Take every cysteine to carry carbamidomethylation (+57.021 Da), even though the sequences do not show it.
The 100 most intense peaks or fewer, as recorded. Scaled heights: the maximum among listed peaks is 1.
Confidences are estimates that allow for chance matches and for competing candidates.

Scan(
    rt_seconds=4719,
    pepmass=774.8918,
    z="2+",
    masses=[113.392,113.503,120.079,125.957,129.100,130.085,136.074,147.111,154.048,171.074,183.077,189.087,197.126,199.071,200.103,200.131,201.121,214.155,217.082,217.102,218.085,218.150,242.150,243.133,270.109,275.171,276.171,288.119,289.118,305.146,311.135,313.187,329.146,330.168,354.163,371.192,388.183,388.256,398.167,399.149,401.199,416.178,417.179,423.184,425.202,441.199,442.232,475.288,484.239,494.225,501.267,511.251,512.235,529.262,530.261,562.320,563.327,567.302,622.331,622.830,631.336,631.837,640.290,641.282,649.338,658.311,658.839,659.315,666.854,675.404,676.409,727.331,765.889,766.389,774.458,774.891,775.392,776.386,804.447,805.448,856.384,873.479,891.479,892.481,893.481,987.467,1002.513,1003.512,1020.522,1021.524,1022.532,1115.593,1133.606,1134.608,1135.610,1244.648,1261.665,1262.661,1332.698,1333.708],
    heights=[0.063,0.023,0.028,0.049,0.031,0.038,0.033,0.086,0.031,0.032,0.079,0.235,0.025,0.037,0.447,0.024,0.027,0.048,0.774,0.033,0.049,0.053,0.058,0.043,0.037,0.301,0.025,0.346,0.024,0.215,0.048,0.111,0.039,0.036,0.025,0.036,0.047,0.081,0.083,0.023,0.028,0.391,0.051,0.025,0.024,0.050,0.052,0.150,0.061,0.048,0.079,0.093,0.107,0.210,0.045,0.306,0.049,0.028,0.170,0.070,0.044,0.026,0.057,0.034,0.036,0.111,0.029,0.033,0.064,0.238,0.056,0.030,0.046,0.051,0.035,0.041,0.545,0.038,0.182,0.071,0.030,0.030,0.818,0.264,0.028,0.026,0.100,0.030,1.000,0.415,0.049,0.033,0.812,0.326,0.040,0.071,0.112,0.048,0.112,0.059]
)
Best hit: SEAQLESELSSIGAK - almost certain, 99%
Modified residues: none
Chemical formula: C64H109N17O27
Calculated mass: 1547.7679 Da
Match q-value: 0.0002
Protein match: Ucr-1 (WBGene00111182, A0A2A6CQV5)
Residues: 91-105
Measured neutral mass: 1547.769 Da
Interpreted peaks:
130.085	y1-NH3
147.111	y1
189.087	a2
199.071	b2-H2O
200.103	int(AQ)
201.121	y2-NH3
214.155	int(QL-CO)
217.082	b2
218.085	b2 iso1
218.150	y2
242.150	int(QL)
243.133	int(LE)
270.109	b3-H2O
275.171	y3
288.119	b3
311.135	int(EAQ-H2O)
313.187	int(AQL)
329.146	int(EAQ)
330.168	int(LES)
371.192	int(QLE)
388.183	a4
388.256	y4
398.167	b4-H2O
399.149	b4-NH3
416.178	b4
417.179	b4 iso1
442.232	int(EAQL)
475.288	y5
501.267	a5
511.251	b5-H2O
512.235	b5-NH3
529.262	b5
530.261	b5 iso1
562.320	y6
563.327	y6 iso1
567.302	y11++
622.331	y12-H2O++
622.830	y12-H2O++ iso1
631.336	y12++
631.837	y12++ iso1
640.290	b6-H2O
641.282	b6-NH3
658.311	b6
659.315	b6 iso1
666.854	y13++
675.404	y7
676.409	y7 iso1
727.331	b7-H2O
765.889	precursor-H2O++
766.389	precursor-H2O++ iso1
774.891	precursor++
804.447	y8
805.448	y8 iso1
891.479	y9
892.481	y9 iso1
893.481	y9 iso2
987.467	b9
1002.513	y10-H2O
1003.512	y10-H2O iso1
1020.522	y10
1021.524	y10 iso1
1022.532	y10 iso2
1115.593	y11-H2O
1133.606	y11
1134.608	y11 iso1
1135.610	y11 iso2
1244.648	y12-NH3
1261.665	y12
1262.661	y12 iso1
1332.698	y13
1333.708	y13 iso1

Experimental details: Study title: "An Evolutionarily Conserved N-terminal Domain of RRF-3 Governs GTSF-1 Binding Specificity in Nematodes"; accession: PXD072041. Organisms in this study: Caenorhabditis briggsae and Pristionchus pacificus. Recorded for this sample: material: whole animals (gravid adults); genotype: wild type; treatment: IgG control (rabbit IgG); time: adult; extract: immunoprecipitation. Digestion protease: trypsin. Fragment spectra were generated by HCD and measured on Q Exactive Plus.